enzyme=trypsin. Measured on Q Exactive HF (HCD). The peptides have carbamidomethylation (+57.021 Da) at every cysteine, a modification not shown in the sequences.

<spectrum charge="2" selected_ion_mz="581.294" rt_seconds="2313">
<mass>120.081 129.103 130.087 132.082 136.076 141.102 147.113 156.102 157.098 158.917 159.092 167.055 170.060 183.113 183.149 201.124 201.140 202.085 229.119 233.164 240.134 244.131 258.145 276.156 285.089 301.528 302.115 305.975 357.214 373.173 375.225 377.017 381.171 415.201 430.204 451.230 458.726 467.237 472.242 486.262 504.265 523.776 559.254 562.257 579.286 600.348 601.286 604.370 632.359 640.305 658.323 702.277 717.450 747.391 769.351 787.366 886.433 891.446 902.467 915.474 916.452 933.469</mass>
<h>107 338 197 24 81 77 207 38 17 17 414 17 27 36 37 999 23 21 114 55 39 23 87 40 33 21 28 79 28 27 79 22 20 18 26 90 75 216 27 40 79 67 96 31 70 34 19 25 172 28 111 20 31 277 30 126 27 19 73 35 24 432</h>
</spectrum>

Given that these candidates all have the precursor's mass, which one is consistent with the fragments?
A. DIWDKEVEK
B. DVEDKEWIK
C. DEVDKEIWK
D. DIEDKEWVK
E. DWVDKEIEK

Final answer: A, DIWDKEVEK.

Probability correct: 0.99
Identified fragments: 147.11: y1+, 276.16: y2+, 375.23: y3+, 504.27: y4+, 632.36: y5+, 747.39: y6+, 933.47: y7+, 467.24: y7++, 523.78: y8++, 229.12: b2+, 415.20: b3+, 658.32: b5+, 787.37: b6+, 886.43: b7+, 129.10: y1-H2O+, 130.09: y1-NH3+, 258.15: y2-H2O+, 357.21: y3-H2O+, 486.26: y4-H2O+, 916.45: y7-NH3+, 458.73: y7-NH3++, 640.31: b5-H2O+, 769.35: b6-H2O+, 201.12: a2+, 244.13: int(DK), 302.12: int(WD), 373.17: int(DKE), 472.24: int(DKEV), 559.25: int(WDKE), 159.09: imm. W